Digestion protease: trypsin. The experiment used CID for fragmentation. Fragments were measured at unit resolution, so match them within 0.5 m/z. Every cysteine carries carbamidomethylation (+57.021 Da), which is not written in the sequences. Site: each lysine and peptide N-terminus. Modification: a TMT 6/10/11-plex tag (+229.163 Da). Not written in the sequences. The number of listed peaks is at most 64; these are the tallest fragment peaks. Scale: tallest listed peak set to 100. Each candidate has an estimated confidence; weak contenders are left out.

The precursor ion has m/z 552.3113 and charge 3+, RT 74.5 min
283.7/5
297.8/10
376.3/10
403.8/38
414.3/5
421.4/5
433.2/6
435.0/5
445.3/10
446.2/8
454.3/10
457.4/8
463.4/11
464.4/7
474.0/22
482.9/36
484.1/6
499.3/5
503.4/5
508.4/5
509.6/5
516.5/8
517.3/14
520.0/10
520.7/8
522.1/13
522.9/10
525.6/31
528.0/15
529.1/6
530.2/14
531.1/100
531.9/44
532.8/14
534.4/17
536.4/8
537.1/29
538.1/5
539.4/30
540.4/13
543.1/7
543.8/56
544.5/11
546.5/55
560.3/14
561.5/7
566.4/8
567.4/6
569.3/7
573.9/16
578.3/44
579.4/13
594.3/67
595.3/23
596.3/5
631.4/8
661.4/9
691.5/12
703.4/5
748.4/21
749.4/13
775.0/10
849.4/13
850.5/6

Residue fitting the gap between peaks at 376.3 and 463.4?
The difference is 87.1, which corresponds to serine (S), residue mass 87.0.

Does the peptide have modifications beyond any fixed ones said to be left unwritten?
Yes, it is modified: formylation on S9.

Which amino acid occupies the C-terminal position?
Lysine, symbol K.

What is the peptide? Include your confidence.
QVHPDTGIS[Formyl]SK, strong, 90%

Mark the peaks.
ion	m/z
b3++	297.8
y1	376.3
b5++	403.8
y2-H2O or b6-H2O++	445.3
b6++	454.3
b2	457.4
y2	463.4
y7++ or b7++	482.9
y8++	531.1
b8++	539.4
parent-H2O+++	546.5
y3-H2O	560.3
a3	566.4
y3	578.3
y3 isotope	579.4
b3	594.3
b3 isotope	595.3
b10-H2O++	631.4
y4 or b4	691.5
y5	748.4
y5 isotope	749.4
y6	849.4
y6 isotope	850.5

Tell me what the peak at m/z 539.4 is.
m/z 539.4 represents b8++, namely the first 8 residues (QVHPDTGI), charge 2+.

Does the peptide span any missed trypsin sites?
The peptide contains none.

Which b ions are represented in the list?
b2, b3, b5, b6 and b8.